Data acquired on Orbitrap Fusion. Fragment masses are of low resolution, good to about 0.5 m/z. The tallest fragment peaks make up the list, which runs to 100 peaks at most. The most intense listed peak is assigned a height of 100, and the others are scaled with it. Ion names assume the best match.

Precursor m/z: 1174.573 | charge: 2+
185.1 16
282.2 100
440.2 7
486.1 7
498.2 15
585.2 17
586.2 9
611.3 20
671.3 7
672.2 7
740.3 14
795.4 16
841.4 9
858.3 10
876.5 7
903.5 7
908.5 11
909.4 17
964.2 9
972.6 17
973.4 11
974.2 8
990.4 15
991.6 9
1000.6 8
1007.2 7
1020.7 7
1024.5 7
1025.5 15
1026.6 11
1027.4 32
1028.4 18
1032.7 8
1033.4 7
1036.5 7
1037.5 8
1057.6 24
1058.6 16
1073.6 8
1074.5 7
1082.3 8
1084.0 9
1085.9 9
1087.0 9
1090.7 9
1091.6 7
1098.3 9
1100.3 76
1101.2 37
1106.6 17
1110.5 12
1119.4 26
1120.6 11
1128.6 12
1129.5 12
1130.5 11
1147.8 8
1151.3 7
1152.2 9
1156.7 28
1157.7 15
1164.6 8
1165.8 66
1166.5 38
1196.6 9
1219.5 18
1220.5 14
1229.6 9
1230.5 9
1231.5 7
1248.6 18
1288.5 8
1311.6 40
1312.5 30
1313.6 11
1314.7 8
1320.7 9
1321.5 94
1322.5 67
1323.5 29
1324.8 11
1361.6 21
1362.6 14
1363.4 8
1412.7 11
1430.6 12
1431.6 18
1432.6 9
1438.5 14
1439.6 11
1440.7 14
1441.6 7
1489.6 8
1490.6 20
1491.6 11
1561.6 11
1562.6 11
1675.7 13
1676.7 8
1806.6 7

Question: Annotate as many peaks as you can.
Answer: b9 1100.3, p-H2O^2 1165.8, p-NH3^2 1166.5, b9+i 1101.2, y9 1119.4, y11 1361.6, y5 611.3, y12 1490.6, y10 1248.6, y18^2 1106.6, y1 185.1, y8 990.4, b17^2 1025.5, y4 498.2, y11+i 1362.6, y6 740.3, y14 1675.7, y13 1561.6, y12+i 1491.6, y9+i 1120.6, y13+i 1562.6, b7 858.3, y8+i 991.6, b9-H2O 1082.3, y17^2 1032.7, y14+i 1676.7, y11-H2O^2 672.2, y7 876.5

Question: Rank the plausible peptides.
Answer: K(+8)FEEMNAELEENK(+8)ELAQNR(+10) [99%]

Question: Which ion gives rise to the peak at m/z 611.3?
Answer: The peak at m/z 611.3 is the ion y5, which here means the last 5 residues (LAQNR), charge 1+.

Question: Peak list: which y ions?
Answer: y1, y4, y5, y6, y7, y8, y9, y10, y11, y12, y13, y14, y17 and y18.

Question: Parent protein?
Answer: E3 ubiquitin-protein ligase BRE1A (RNF20, Q5VTR2), residues 324 to 342.

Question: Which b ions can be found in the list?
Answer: b7, b9 and b17.